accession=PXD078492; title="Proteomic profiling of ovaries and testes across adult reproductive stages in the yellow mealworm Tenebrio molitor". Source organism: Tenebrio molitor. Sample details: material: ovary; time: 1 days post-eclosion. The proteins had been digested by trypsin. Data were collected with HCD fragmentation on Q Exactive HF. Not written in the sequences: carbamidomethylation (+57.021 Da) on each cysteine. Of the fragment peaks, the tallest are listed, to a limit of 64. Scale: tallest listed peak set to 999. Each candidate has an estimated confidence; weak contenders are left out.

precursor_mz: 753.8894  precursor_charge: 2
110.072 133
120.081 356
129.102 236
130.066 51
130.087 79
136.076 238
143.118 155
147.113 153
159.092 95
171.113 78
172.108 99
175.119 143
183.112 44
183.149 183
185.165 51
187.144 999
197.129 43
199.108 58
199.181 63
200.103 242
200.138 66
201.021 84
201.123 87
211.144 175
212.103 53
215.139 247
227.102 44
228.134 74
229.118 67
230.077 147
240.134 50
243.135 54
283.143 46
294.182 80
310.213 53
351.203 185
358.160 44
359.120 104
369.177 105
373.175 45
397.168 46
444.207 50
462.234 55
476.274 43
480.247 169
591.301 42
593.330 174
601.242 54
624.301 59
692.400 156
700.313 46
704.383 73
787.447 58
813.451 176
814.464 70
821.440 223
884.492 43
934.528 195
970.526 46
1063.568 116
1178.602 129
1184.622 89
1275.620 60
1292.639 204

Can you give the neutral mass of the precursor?
Using (m/z − 1.00728) × 2, the mass is 1505.764 Da.

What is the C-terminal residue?
The residue is lysine (K).

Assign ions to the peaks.
y1 (147.11), y2 (294.18), y3 (351.20), y4 (480.25), y5 (593.33), y6 (692.40), y7 (821.44), y8 (934.53), y9 (1063.57), y10 (1178.60), y11 (1292.64), b2 (215.14), b4 (444.21), y1-H2O (129.10), y1-NH3 (130.09), y4-H2O (462.23), y11-NH3 (1275.62), b2-H2O (197.13), a2 (187.14), LN-CO internal (200.14), EV-CO internal (201.12), LN internal (228.13), EV internal (229.12), ND internal (230.08), EL internal (243.14), DEL internal (358.16), NDE internal (359.12), imm(F) (120.08)

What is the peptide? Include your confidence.
TLNDELEVIEGFK
Conf.: 99%
Not ruled out: none

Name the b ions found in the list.
b2 and b4.